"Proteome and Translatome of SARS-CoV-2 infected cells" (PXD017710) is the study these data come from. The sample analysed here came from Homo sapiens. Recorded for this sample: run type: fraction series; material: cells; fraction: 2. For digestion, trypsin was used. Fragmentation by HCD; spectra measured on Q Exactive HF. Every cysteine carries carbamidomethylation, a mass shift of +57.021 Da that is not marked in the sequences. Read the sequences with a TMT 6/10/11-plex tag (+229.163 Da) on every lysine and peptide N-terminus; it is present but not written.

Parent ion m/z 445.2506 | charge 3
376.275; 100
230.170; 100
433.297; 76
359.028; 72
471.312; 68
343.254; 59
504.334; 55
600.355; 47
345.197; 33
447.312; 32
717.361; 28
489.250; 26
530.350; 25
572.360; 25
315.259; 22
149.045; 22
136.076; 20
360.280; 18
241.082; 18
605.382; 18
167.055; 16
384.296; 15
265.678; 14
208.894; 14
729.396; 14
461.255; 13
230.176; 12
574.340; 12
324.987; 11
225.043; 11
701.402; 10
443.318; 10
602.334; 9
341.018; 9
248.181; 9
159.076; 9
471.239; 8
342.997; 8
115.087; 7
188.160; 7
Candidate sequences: {"N[+0.9840]GSLDSPGK": "secure"}
Mods: deamidation on N1; Elemental formula: C51[13C]8H98N12[15N]2O20; Monoisotopic mass: 1332.7291 Da; Precursor mass error: +0.7 ppm; Bond coverage: 7 of 8; Source protein: Nuclear migration protein nudC (NUDC, Q9Y266); Species: Homo sapiens
Fragment ions:
| m/z | ion |
|---|---|
| 230.170 | whole tag |
| 265.678 | y3++ |
| 345.197 | b1+ |
| 376.275 | y1+ |
| 433.297 | y2+ |
| 461.255 | a3+ |
| 471.239 | b3-H2O+ |
| 489.250 | b3+ |
| 530.350 | y3+ |
| 574.340 | a4+ |
| 600.355 | y4-NH3+ |
| 602.334 | b4+ |
| 717.361 | b5+ |